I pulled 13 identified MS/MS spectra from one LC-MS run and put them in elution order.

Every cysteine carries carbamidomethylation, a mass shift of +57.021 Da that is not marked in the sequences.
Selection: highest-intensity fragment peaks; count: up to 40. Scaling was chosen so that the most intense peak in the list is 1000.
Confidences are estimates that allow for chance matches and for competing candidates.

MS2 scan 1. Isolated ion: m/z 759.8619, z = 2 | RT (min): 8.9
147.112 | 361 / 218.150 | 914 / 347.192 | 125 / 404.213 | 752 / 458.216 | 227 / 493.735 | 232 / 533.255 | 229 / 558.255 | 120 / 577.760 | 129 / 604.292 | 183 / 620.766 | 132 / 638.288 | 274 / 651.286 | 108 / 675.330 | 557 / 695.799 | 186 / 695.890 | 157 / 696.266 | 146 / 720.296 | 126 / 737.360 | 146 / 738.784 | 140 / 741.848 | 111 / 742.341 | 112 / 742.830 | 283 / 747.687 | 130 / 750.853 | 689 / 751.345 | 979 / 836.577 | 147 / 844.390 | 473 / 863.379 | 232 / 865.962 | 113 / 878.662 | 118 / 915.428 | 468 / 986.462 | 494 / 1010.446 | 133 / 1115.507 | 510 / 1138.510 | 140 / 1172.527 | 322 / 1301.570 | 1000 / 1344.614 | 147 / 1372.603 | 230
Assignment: RGQAATGSDAAEGEAK
Match confidence: 90%
Precursor error: +1.5 ppm
Neutral mass: 1517.709 Da
Stretches of unproven order: R1-D9
Matched peaks: 1301.570 -> b14, 751.345 -> parent-NH3 2+, 218.150 -> y2, 404.213 -> y4, 750.853 -> parent-H2O 2+, 675.330 -> y7, 1115.507 -> b12, 986.462 -> b11, 844.390 -> b9, 915.428 -> b10, 147.112 -> y1, 1172.527 -> b13, 493.735 -> b11 2+, 1372.603 -> b15, 533.255 -> y5, 458.216 -> b10 2+, 604.292 -> y6, 1344.614 -> a15, 577.760 -> b13-H2O 2+, 347.192 -> y3, 558.255 -> b12 2+, 651.286 -> b14 2+

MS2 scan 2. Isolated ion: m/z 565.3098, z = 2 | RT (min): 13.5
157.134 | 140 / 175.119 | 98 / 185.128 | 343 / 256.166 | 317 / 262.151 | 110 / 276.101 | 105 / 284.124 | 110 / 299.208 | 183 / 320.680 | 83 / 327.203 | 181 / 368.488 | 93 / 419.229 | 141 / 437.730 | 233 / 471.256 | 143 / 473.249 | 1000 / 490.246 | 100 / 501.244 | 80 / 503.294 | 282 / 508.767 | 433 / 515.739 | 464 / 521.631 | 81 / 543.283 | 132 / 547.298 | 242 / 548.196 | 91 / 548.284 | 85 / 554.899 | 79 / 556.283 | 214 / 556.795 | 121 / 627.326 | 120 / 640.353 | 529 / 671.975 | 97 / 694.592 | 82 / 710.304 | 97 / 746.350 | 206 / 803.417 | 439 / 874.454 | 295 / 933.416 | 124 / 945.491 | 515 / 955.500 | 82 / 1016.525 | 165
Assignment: LAAAYHQVTR
Match confidence: 99%
Precursor error: +0.9 ppm
Neutral mass: 1128.605 Da
Stretches of unproven order: Q7-T9
Matched peaks: 473.249 -> y8 2+, 640.353 -> y5, 945.491 -> y8, 803.417 -> y6, 508.767 -> y9 2+, 185.128 -> b2, 256.166 -> b3, 874.454 -> y7, 503.294 -> y4, 437.730 -> y7 2+, 299.208 -> a4, 327.203 -> b4, 1016.525 -> y9, 157.134 -> a2, 556.795 -> parent-NH3 2+, 627.326 -> b6, 175.119 -> y1, 320.680 -> y5 2+, 955.500 -> b9

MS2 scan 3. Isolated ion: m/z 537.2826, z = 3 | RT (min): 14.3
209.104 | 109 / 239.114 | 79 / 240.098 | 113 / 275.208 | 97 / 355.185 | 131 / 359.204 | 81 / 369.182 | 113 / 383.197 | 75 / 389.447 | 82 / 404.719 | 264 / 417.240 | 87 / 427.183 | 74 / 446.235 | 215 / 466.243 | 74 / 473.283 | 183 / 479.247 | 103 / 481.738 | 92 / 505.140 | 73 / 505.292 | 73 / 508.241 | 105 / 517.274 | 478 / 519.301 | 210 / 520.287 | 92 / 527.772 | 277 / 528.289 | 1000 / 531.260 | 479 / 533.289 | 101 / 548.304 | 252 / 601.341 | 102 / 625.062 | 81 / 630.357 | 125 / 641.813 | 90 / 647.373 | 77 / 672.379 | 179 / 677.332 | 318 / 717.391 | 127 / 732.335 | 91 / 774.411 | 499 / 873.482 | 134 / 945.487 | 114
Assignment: HAEKEAAVGSLASSPR
Match confidence: 99%
Precursor error: +2.5 ppm
Neutral mass: 1608.826 Da
Stretches of unproven order: H1-A2, E3-K4, E5-A7, S14-R16
Matched peaks: 774.411 -> y8, 517.274 -> y5, 446.235 -> y4, 873.482 -> y9, 717.391 -> y7, 630.357 -> y6, 369.182 -> b7 2+, 209.104 -> b2, 481.738 -> b10-H2O 2+, 359.204 -> y3, 466.243 -> b4

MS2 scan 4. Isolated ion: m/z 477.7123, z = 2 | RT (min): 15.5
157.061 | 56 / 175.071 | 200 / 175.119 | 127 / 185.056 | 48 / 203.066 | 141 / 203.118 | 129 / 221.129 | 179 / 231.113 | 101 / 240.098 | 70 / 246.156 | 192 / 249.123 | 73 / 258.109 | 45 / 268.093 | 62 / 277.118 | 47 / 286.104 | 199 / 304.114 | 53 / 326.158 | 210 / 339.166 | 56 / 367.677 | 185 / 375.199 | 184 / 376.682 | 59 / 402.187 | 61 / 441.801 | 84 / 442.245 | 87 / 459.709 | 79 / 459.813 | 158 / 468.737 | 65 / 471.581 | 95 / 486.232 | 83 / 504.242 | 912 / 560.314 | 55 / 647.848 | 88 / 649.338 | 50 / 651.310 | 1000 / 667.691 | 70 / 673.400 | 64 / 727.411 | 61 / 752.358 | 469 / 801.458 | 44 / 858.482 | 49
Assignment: DSTFEEAR
Match confidence: 99%
Precursor error: +1.1 ppm
Neutral mass: 953.410 Da
Stretches of unproven order: D1-S2
Matched peaks: 651.310 -> y5, 504.242 -> y4, 752.358 -> y6, 326.158 -> y5 2+, 175.071 -> a2, 286.104 -> b3-H2O, 246.156 -> y2, 367.677 -> y6-H2O 2+, 375.199 -> y3, 221.129 -> internal-TF-CO, 203.066 -> b2, 175.119 -> y1, 231.113 -> internal-TF-H2O, 486.232 -> y4-H2O, 249.123 -> internal-TF, 376.682 -> y6 2+, 304.114 -> b3, 185.056 -> b2-H2O, 277.118 -> internal-FE

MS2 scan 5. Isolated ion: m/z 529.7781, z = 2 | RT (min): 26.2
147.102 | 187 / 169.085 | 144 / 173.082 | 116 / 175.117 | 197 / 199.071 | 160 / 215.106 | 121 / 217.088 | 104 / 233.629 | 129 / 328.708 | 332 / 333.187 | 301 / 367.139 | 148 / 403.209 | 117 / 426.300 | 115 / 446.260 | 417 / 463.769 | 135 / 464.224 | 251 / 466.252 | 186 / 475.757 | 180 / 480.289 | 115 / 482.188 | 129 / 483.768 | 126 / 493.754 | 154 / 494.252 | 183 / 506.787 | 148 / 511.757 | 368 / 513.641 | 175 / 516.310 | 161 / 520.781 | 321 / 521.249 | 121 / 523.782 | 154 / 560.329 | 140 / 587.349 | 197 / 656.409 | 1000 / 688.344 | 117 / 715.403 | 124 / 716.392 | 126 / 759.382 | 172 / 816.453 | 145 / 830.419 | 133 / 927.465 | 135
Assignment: EGSEPLLSAR
Match confidence: 90%
Precursor error: +1.2 ppm
Neutral mass: 1057.542 Da
Stretches of unproven order: E1-E4, P5-L7, S8-A9
Matched peaks: 656.409 -> y6, 328.708 -> y6 2+, 520.781 -> parent-H2O 2+, 333.187 -> y3, 175.117 -> y1, 482.188 -> b5-H2O

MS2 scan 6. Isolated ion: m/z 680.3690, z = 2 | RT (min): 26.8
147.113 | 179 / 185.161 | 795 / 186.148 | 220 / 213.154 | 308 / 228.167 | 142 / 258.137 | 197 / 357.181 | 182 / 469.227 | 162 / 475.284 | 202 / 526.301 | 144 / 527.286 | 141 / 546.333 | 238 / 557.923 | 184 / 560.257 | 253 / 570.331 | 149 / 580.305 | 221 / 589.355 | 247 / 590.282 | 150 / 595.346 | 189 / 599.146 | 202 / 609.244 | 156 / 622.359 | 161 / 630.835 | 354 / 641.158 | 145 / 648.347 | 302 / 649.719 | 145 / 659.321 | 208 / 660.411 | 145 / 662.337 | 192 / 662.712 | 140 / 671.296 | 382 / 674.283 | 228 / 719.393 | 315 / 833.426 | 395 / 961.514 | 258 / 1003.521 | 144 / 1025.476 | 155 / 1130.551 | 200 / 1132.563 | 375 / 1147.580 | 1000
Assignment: VKEAVASAEAWAK
Match confidence: 90%
Precursor error: +3.0 ppm
Neutral mass: 1358.723 Da
Stretches of unproven order: A4-V5, A6-A12
Matched peaks: 833.426 -> y8, 1132.563 -> y11, 630.835 -> y12 2+, 147.113 -> y1, 1003.521 -> y10

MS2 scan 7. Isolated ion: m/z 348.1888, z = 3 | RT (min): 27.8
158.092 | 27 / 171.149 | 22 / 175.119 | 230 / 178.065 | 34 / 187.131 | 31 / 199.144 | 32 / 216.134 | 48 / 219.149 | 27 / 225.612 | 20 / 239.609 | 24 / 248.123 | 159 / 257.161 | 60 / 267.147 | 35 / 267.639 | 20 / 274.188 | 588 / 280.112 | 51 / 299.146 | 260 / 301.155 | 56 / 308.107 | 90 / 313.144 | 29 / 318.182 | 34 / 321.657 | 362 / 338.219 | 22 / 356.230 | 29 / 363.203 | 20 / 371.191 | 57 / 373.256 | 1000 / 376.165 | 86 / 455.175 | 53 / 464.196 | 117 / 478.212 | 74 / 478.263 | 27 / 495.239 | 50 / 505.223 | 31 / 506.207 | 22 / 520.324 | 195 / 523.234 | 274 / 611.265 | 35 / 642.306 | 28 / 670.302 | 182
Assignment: SKCFFVVR
Match confidence: 99%
Precursor error: +1.5 ppm
Neutral mass: 1041.545 Da
Stretches of unproven order: none
Matched peaks: 373.256 -> y3, 274.188 -> y2, 523.234 -> b4, 175.119 -> y1, 520.324 -> y4, 670.302 -> b5, 308.107 -> internal-CF, 376.165 -> b3, 257.161 -> y2-NH3, 455.175 -> internal-CFF, 280.112 -> internal-CF-CO, 495.239 -> a4, 216.134 -> b2, 199.144 -> internal-VV, 187.131 -> y3 2+, 505.223 -> b4-H2O, 356.230 -> y3-NH3, 642.306 -> a5, 158.092 -> y1-NH3, 478.263 -> y7 2+, 171.149 -> internal-VV-CO, 506.207 -> b4-NH3

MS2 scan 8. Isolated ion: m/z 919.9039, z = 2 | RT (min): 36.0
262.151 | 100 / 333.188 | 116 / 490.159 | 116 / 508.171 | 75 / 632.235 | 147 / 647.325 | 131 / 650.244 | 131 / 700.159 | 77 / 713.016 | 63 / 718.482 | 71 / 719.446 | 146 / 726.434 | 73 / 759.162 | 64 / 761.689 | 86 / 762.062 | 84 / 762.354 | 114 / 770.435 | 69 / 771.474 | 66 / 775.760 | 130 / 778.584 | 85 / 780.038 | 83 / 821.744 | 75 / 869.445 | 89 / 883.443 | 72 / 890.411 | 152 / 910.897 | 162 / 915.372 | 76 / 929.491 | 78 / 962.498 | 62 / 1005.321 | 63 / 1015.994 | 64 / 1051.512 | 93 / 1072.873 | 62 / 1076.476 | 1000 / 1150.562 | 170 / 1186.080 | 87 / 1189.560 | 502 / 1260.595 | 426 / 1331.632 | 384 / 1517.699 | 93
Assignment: SSM[Oxidation]GEAALGEQDWQASR
Match confidence: 99%
Precursor error: +1.7 ppm
Neutral mass: 1837.793 Da
Stretches of unproven order: S1-M3, G4-E5, G9-E10, W13-Q14, S16-R17
Matched peaks: 1076.476 -> y9, 1189.560 -> y10, 1260.595 -> y11, 1331.632 -> y12, 910.897 -> parent-H2O 2+, 890.411 -> y7, 632.235 -> b7-H2O, 650.244 -> b7, 647.325 -> y5, 490.159 -> b5-H2O, 333.188 -> y3, 762.354 -> y6, 262.151 -> y2, 1517.699 -> y14, 508.171 -> b5

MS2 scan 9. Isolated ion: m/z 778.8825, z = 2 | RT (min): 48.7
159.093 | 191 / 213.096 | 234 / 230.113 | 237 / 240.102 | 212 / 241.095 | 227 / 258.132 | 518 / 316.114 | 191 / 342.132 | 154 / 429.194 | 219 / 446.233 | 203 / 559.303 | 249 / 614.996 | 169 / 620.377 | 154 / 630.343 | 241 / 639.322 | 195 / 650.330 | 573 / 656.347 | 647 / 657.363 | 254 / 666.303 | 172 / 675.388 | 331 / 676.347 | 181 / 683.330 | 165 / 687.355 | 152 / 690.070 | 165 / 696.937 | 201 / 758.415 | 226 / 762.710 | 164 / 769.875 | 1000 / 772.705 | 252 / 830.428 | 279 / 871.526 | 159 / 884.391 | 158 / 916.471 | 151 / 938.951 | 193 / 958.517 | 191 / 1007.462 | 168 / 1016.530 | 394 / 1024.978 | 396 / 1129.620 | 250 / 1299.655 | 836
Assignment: QEPDESLQALAEAR
Match confidence: 90%
Precursor error: +1.7 ppm
Neutral mass: 1555.750 Da
Stretches of unproven order: Q1-E2, P3-L7, Q8-L10, A11-R14
Matched peaks: 769.875 -> parent-H2O 2+, 1299.655 -> y12, 650.330 -> y12 2+, 230.113 -> a2, 758.415 -> y7, 446.233 -> y4, 342.132 -> internal-EPD

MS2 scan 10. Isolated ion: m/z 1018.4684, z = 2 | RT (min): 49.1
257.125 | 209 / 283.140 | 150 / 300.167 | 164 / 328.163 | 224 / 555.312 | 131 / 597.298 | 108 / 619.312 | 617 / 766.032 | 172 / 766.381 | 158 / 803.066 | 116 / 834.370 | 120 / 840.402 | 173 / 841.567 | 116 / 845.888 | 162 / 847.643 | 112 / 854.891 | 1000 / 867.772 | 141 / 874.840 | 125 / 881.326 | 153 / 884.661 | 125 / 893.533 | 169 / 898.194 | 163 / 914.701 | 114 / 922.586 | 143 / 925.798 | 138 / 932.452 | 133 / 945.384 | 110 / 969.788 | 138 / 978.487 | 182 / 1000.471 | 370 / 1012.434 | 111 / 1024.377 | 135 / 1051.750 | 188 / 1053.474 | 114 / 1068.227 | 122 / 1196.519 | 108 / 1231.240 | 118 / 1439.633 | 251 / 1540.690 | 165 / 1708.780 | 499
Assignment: AGGAAPATGSVDDEAFPDLM[Oxidation]K
Match confidence: 90%
Precursor error: +0.9 ppm
Neutral mass: 2034.922 Da
Stretches of unproven order: A1-A4, P6-A7, G9-V11, D12-A15, P17-K21
Matched peaks: 854.891 -> y16 2+, 619.312 -> y5, 1708.780 -> y16, 1439.633 -> y13, 328.163 -> b5, 257.125 -> b4, 1540.690 -> y14, 300.167 -> a5, 845.888 -> y16-H2O 2+, 766.381 -> y6, 555.312 -> y5-CH4SO, 1196.519 -> y10, 597.298 -> b8

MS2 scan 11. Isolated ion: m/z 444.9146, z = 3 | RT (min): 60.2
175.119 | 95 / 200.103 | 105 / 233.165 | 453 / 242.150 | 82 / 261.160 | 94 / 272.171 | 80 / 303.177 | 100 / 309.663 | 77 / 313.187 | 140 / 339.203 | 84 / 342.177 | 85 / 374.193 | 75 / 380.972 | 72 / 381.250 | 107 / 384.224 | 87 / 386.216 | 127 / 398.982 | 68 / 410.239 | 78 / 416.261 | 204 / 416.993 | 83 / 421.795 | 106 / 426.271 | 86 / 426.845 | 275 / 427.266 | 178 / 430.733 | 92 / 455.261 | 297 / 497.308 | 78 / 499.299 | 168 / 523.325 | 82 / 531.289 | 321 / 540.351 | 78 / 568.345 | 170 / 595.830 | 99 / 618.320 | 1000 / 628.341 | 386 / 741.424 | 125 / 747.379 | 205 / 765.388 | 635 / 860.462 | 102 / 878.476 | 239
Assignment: AAAAGLLFSDLQR
Match confidence: 99%
Precursor error: +1.7 ppm
Neutral mass: 1331.722 Da
Stretches of unproven order: A3-G5
Matched peaks: 618.320 -> y5, 765.388 -> y6, 233.165 -> internal-LF-CO, 531.289 -> y4, 455.261 -> b6, 878.476 -> y7, 747.379 -> y6-H2O, 416.261 -> y3, 427.266 -> a6, 568.345 -> b7, 313.187 -> internal-AAGL, 200.103 -> internal-AAG, 860.462 -> y7-H2O, 303.177 -> y2, 595.830 -> y11 2+, 175.119 -> y1, 261.160 -> internal-LF, 430.733 -> y7-H2O 2+, 342.177 -> b5, 242.150 -> internal-LQ, 540.351 -> a7, 309.663 -> y5 2+, 374.193 -> y6-H2O 2+

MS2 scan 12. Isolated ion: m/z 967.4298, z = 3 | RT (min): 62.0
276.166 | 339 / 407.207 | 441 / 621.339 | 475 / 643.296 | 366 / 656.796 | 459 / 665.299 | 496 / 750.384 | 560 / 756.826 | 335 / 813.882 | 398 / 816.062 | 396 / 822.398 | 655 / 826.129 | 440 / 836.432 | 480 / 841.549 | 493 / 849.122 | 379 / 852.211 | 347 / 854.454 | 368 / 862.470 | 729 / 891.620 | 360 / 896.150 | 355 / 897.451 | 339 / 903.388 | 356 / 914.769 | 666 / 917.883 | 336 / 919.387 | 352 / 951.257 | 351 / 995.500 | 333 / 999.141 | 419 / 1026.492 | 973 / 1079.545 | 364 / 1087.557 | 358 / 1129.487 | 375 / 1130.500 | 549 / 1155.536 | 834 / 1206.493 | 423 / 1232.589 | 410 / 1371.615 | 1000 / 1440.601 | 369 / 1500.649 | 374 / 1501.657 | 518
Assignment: SLDKAEEGDGGAQAAESEEEFETLMTR
Match confidence: 90%
Precursor error: +0.4 ppm
Neutral mass: 2899.268 Da
Stretches of unproven order: S1-A12, Q13-A14, S17-E18, T23-L24, T26-R27
Matched peaks: 1371.615 -> y11, 1026.492 -> y8, 1155.536 -> y9, 750.384 -> y6, 1130.500 -> b12, 1501.657 -> y12 isotope, 665.299 -> b14 2+, 621.339 -> y5, 407.207 -> y3, 1500.649 -> y12, 276.166 -> y2, 897.451 -> y7, 756.826 -> b16-NH3 2+

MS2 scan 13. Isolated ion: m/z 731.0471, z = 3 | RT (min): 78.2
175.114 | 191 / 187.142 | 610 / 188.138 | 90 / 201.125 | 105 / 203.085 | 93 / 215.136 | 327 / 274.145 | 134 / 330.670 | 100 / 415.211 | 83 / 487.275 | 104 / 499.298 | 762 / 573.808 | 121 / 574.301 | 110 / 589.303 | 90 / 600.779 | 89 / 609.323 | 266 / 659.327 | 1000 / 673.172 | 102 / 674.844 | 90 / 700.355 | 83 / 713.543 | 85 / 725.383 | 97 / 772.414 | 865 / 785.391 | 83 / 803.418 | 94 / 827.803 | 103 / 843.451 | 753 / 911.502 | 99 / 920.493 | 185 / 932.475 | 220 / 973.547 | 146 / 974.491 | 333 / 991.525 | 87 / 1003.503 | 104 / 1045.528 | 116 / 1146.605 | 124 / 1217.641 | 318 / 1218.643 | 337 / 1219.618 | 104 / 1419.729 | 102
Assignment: TIFLKDIADEAMAICPQVR
Match confidence: 90%
Precursor error: +0.8 ppm
Neutral mass: 2190.119 Da
Stretches of unproven order: T1-I2, F3-E10, P16-R19
Matched peaks: 659.327 -> y5, 772.414 -> y6, 499.298 -> y4, 843.451 -> y7, 187.142 -> a2, 1218.643 -> b11 isotope, 974.491 -> y8, 215.136 -> b2, 1217.641 -> b11, 609.323 -> b11 2+, 1146.605 -> b10, 573.808 -> b10 2+, 1045.528 -> y9, 1419.729 -> b13, 203.085 -> internal-AM, 674.844 -> b12 2+

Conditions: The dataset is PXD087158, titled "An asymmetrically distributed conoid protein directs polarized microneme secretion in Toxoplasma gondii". The sample material stems from Toxoplasma gondii ME49. Proximity-labelling proteomics in Toxoplasma gondii to map protein neighbourhoods of the inner conoid. CF5-TurboID samples were compared with cytosolic TurboID controls, and N- and C-terminal ICAT TurboID fusions were compared with matching controls, with two to three biological replicates each. Conditions of this sample: extract: streptavidin enrichment of biotinylated proteins, in-gel tryptic digest. Enzymatic digestion was performed using trypsin.